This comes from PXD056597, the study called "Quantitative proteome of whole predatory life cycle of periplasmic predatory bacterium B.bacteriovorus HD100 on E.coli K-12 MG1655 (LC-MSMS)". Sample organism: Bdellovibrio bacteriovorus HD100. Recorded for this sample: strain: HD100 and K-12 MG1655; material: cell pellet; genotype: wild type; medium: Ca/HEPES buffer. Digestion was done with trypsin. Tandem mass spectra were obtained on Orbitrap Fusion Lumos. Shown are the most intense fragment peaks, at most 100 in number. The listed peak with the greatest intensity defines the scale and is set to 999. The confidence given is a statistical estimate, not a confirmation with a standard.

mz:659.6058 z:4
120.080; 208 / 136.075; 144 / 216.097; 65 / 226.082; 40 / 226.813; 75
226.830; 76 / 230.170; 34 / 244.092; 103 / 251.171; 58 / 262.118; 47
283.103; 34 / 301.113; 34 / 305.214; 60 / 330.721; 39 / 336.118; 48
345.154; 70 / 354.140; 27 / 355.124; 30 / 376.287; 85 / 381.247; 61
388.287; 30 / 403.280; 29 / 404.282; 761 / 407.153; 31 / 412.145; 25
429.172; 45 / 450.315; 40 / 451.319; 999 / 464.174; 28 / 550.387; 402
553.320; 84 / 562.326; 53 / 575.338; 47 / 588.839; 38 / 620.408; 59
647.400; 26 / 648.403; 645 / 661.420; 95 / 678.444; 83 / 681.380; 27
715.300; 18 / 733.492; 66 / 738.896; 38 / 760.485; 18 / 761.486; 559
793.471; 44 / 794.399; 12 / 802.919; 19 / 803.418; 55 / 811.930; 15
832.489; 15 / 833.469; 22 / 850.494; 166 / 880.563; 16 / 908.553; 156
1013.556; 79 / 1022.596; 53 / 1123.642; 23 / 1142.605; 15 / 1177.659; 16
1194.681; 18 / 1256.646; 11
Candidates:
  [TMTpro]-VPFIFNTAGQNEYGDQVK[TMTpro]	0.99
Mods: a TMTpro tag on the N-terminus and a TMTpro tag on K18; Molecular formula: C108[13C]14H185N25[15N]4O35; Calculated mass: 2634.3939 Da; Share of listed intensity explained: 83%; Bond coverage: 15 of 17; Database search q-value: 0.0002; Measured neutral mass: 2634.394 Da
What each peak is: {"451.32": "y1", "404.28": "b1", "648.40": "b3", "761.49": "b4", "550.39": "y2", "120.08": "F immonium", "850.49": "y5", "908.55": "b5", "136.08": "Y immonium", "244.09": "internal NE", "661.42": "y3-NH3", "376.29": "a1", "678.44": "y3", "1013.56": "y6", "733.49": "a4", "216.10": "internal NT", "305.21": "tag ion", "620.41": "a3", "1022.60": "b6", "336.12": "internal YGD", "262.12": "internal FN", "429.17": "internal GQNE", "793.47": "y4", "226.08": "internal NE-H2O", "301.11": "internal GDQ", "407.15": "internal NEY", "464.17": "internal NEYG", "1123.64": "b7", "833.47": "y5-NH3", "1194.68": "b8", "880.56": "a5", "1177.66": "b8-NH3", "832.49": "y5-H2O", "1142.61": "y7", "1256.65": "y8"}